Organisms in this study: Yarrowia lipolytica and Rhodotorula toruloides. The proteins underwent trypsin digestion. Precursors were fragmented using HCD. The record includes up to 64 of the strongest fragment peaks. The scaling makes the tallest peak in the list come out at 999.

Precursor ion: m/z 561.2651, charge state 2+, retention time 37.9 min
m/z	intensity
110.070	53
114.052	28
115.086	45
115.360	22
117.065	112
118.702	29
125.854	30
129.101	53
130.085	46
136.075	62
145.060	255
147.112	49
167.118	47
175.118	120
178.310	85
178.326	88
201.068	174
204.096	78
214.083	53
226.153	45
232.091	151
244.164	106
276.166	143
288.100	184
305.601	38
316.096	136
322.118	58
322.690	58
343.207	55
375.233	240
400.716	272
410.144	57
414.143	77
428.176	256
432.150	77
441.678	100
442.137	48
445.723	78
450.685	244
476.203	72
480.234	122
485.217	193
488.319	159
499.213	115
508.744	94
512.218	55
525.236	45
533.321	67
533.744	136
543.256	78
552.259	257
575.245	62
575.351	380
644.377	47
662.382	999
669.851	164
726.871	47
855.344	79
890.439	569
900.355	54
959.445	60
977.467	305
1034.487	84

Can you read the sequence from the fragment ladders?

Charge 2+ and m/z 561.2651 put the neutral mass of the precursor at 1120.516 Da.

Reading the y ions from the C-terminus, with water plus a proton (19.018) as the start:
y1 175.118: +156.100 = R
y2 276.166: +101.048 = T
y3 375.233: +99.067 = V
y4 488.319: +113.086 = L/I
y5 575.351: +87.032 = S
y6 662.382: +87.031 = S
y7 890.439: +228.057 = C(+125.05)
y8 977.467: +87.028 = S
y9 1034.487: +57.020 = G
Final y -> MH+: 87.04 = S

b-ion series, N-terminus onward, starting at 1.007 (a proton):
b2 145.060: +144.053 = a gap (could be G + S, in either order)
b3 232.091: +87.031 = S

It matches SGSC[Nethylmaleimide]SSLVTR, which is 1120.518 Da by calculation. Telling L from I takes more than these masses.

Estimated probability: 0.99
Assignments: 117.07 a2, 145.06 b2, 175.12 y1, 204.10 a3, 214.08 b3-H2O, 232.09 b3, 276.17 y2, 288.10 int. SC[Nethylmaleimide]-CO, 316.10 int. SC[Nethylmaleimide], 322.69 y6-H2O(2+), 375.23 y3, 442.14 b4-H2O, 445.72 y7(2+), 480.23 y8-H2O(2+), 488.32 y4, 508.74 y9-H2O(2+), 552.26 p-H2O(2+), 575.35 y5, 644.38 y6-H2O, 662.38 y6, 890.44 y7, 959.45 y8-H2O, 977.47 y8, 1034.49 y9